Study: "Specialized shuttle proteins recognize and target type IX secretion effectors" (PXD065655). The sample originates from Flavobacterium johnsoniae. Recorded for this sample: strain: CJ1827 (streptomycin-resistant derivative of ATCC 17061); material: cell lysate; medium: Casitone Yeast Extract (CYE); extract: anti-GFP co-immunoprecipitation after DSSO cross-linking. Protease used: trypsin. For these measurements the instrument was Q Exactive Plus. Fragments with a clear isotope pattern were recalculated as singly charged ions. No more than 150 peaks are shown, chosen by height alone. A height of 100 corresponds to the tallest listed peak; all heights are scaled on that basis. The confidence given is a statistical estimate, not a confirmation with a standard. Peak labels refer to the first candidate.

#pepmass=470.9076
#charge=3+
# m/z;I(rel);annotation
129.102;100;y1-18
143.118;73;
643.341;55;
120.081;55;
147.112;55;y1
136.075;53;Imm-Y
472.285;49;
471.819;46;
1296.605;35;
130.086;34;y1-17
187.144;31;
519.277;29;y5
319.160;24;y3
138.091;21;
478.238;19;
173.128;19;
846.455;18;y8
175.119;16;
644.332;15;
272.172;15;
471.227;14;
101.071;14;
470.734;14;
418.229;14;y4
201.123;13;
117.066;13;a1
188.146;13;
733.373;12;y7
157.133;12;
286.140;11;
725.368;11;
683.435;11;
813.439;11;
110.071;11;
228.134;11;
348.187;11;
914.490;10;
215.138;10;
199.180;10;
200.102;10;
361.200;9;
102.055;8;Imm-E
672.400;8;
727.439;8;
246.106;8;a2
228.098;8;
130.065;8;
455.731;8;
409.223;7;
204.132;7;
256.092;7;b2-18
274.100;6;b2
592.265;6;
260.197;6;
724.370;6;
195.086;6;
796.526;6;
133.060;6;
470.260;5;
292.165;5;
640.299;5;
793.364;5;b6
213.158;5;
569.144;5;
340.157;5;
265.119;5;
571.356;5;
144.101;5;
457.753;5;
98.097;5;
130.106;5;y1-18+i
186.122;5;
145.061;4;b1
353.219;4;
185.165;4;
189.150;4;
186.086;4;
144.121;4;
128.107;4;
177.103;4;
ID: [Carbamidomethyl]-SEYKLDVTVGDK, probability 0.70 / SE[Carbamidomethyl]YKLDVTVGDK, probability 0.20
The fragments leave the site open.